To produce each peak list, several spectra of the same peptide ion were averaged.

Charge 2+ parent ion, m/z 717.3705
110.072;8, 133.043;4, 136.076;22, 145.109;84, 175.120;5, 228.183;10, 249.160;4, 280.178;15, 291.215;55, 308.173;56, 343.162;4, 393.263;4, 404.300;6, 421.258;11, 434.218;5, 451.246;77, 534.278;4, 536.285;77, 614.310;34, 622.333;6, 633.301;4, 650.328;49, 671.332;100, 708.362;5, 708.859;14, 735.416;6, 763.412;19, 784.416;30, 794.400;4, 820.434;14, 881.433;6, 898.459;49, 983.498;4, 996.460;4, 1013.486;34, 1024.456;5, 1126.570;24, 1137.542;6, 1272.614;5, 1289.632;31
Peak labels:
291.215,y1
451.246,y2
614.310,y3
671.332,y4
784.416,y5
898.459,y6
1013.486,y7
1126.570,y8
308.173,b1
421.258,b2
536.285,b3
650.328,b4
763.412,b5
820.434,b6
983.498,b7
434.218,y2-NH3
881.433,y6-NH3
996.460,y7-NH3
633.301,b4-NH3
280.178,a1
393.263,a2
622.333,a4
735.416,a5
708.362,prec-H2O(2+)
708.859,prec-NH3(2+)
343.162,int. IDN
133.043,C(cam) immonium
136.076,Y immonium
145.109,cleaved tag
Best hit: (+144.10)-YIDNLGYC(+57.02)K(+144.10) (secure, 99%)
Chemical formula: C59[13C]6H100N14[15N]2O18S; Share of listed intensity explained: 90%; Backbone bonds with an ion: 8 of 8

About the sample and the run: Sample: Plasmodium falciparum. The data were collected using HCD fragmentation.